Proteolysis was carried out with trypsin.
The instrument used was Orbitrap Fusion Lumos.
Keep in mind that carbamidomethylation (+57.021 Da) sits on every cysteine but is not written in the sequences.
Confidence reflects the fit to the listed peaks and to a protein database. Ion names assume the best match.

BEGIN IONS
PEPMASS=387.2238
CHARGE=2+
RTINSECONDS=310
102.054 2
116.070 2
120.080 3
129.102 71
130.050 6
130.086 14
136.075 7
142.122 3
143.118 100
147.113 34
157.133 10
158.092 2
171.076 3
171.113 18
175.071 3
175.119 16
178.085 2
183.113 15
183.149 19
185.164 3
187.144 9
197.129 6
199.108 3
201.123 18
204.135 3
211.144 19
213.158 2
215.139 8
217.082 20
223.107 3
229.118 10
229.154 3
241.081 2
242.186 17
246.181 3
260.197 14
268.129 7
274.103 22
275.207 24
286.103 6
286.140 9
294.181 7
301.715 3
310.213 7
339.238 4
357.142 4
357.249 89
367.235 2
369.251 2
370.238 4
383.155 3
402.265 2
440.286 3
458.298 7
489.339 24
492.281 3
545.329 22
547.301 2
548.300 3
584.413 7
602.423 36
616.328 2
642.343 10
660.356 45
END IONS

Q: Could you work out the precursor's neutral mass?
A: By the relation M = (m/z − 1.00728) × 2, M is 772.433 Da.

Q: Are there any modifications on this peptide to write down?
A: None.

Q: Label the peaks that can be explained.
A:
y3	357.249
y1-18	129.102
y6	660.356
y1	147.113
y5	545.329
a2	201.123
y2-18	242.186
y1-17	130.086
y2	260.197
y6-18	642.343
b2	229.118
int STP	286.140
int STP-18	268.129
y4	458.298
y3-18	339.238
y4-18	440.286

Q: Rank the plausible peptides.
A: LDSTPLK
Confidence: 0.99
Other contenders: -